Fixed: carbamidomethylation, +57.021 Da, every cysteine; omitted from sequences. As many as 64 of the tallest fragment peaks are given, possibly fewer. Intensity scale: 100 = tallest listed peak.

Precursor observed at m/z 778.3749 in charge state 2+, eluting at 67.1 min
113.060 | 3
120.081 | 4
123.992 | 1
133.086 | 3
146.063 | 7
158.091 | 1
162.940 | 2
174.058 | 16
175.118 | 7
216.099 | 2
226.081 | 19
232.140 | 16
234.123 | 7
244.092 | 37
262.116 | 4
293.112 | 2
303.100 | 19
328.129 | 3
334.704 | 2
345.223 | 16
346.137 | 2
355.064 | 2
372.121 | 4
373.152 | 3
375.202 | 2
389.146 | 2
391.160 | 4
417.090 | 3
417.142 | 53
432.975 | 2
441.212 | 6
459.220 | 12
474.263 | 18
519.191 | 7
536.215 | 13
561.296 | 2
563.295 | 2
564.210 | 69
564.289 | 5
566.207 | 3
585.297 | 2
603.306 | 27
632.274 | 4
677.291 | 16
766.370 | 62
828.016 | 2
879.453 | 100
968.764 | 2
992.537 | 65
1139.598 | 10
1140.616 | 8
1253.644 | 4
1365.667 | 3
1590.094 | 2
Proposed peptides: {"[Acetyl]-MENFILYEEIGR": "99%"}
Mods: acetylation on the N-terminus; Precursor error: -2.3 ppm; Intensity explained: 88%; Backbone bonds with an ion: 11 of 11; Protein match: Serine/threonine-protein kinase ULK4 (ULK4, Q96C45); Organism: Homo sapiens; Observed mass: 1554.735 Da; Residues whose order the peaks leave open: none
Peak labels:
113.060 | 3 <unassigned>
120.081 | 4 <immonium F>
123.992 | 1 <unassigned>
133.086 | 3 <unassigned>
146.063 | 7 <a1+>
158.091 | 1 <y1-NH3+>
162.940 | 2 <unassigned>
174.058 | 16 <b1+>
175.118 | 7 <y1+>
216.099 | 2 <int(EN-CO)>
226.081 | 19 <int(EN-H2O)>
232.140 | 16 <y2+>
234.123 | 7 <int(NF-CO)>
244.092 | 37 <int(EN)>
262.116 | 4 <int(NF)>
293.112 | 2 <int(YE)>
303.100 | 19 <b2+>
328.129 | 3 <unassigned>
334.704 | 2 <unassigned>
345.223 | 16 <y3+>
346.137 | 2 <unassigned>
355.064 | 2 <unassigned>
372.121 | 4 <unassigned>
373.152 | 3 <int(ENF-H2O)>
375.202 | 2 <int(NFI)>
389.146 | 2 <a3+>
391.160 | 4 <int(ENF)>
417.090 | 3 <unassigned>
417.142 | 53 <b3+>
432.975 | 2 <unassigned>
441.212 | 6 <unassigned>
459.220 | 12 <unassigned>
474.263 | 18 <y4+>
519.191 | 7 <unassigned>
536.215 | 13 <a4+>
561.296 | 2 <y9-H2O++>
563.295 | 2 <unassigned>
564.210 | 69 <b4+>
564.289 | 5 <unassigned>
566.207 | 3 <unassigned>
585.297 | 2 <y5-H2O+>
603.306 | 27 <y5+>
632.274 | 4 <unassigned>
677.291 | 16 <b5+>
766.370 | 62 <y6+>
828.016 | 2 <unassigned>
879.453 | 100 <y7+>
968.764 | 2 <unassigned>
992.537 | 65 <y8+>
1139.598 | 10 <y9+>
1140.616 | 8 <unassigned>
1253.644 | 4 <y10+>
1365.667 | 3 <y11-NH3+>
1590.094 | 2 <unassigned>

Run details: Organism of origin: Homo sapiens. The sample was digested using trypsin. These are HCD spectra.